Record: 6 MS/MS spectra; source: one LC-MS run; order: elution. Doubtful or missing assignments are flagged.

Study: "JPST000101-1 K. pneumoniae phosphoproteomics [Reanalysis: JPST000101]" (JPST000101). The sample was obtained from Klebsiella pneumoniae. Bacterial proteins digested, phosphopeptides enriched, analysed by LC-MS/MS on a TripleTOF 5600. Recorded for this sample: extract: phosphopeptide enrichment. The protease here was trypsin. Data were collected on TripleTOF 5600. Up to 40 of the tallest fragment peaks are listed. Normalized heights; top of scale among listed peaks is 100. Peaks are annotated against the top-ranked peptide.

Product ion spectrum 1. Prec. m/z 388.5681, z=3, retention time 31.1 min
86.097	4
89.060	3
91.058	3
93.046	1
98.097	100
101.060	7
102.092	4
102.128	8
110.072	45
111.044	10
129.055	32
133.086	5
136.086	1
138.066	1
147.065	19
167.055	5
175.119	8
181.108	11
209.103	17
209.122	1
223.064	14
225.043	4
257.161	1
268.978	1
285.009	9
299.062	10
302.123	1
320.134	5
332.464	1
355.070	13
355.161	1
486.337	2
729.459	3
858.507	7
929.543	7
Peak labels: -
First choice: unknown

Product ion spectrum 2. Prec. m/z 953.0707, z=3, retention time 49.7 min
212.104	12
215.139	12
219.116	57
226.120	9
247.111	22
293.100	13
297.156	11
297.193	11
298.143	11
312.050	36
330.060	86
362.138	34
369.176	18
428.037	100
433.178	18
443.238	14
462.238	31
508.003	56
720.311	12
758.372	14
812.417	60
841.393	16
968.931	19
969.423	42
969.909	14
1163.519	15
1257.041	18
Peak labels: -
First choice: not identified

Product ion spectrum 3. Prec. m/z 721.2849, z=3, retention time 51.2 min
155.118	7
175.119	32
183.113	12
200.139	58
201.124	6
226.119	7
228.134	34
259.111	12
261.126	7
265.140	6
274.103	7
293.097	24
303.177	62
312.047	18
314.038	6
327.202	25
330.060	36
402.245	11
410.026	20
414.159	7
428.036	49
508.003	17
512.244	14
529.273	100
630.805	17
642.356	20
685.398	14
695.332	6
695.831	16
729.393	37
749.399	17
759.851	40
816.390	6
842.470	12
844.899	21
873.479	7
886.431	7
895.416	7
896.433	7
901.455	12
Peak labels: -
First choice: not identified

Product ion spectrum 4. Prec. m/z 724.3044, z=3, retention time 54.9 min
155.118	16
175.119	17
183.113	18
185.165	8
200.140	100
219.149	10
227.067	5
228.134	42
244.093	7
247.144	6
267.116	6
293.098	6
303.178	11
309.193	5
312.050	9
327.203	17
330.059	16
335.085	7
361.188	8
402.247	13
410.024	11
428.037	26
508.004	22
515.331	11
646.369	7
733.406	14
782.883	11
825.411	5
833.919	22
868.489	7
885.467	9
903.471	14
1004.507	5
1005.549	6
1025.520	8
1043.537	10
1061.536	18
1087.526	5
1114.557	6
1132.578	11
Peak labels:
200.140	a2
228.134	b2
327.203	b3
175.119	y1
733.406	y6
402.247	y3
303.178	y2
515.331	y4
646.369	y5
309.193	b3-H2O
First choice: NIVLC[Carbamidomethyl]C[Carbamidomethyl]AAGMS[Phospho]T[Phospho]SMLVQR
Confidence in the match: 80%
Not ruled out: NIVLC[Carbamidomethyl]C[Carbamidomethyl]AAGMS[Phospho]TS[Phospho]MLVQR (5%)
Positional isomers that this scan does not fully resolve.

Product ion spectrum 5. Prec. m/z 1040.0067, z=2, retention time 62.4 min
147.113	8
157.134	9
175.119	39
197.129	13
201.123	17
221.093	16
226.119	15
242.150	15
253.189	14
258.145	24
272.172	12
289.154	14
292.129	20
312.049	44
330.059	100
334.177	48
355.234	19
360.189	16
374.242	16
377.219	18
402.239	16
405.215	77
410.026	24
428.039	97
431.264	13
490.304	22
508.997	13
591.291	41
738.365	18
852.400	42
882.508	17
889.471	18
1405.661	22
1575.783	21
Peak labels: -
First choice: unassigned

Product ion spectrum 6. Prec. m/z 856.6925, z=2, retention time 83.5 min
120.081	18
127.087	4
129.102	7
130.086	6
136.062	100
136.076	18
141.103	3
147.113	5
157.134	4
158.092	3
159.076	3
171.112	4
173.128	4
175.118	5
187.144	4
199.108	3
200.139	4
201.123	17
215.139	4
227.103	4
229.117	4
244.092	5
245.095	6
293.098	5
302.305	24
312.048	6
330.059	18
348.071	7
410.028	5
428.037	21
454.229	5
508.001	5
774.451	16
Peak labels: -
First choice: none found